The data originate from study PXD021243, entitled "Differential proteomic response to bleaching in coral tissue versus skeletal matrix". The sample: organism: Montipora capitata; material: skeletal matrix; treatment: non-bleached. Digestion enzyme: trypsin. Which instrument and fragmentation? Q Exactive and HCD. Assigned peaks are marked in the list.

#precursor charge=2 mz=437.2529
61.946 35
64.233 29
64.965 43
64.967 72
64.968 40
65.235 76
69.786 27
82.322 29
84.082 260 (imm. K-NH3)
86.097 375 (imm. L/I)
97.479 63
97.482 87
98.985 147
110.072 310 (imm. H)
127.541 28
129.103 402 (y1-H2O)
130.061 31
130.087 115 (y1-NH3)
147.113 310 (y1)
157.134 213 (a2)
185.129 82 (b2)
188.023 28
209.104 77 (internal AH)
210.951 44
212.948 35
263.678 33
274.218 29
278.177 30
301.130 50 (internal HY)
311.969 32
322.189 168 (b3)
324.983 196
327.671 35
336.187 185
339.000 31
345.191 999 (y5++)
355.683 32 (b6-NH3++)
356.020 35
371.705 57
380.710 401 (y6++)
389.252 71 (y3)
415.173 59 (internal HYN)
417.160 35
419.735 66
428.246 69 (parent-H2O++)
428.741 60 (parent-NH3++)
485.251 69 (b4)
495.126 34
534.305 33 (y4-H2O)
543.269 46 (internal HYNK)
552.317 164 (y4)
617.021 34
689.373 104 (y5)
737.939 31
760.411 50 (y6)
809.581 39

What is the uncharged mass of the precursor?
(m/z − 1.00728) × 2 = 872.491 Da.

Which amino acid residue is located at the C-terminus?
Lysine (K)

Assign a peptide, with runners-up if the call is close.
LAHYNKK (high)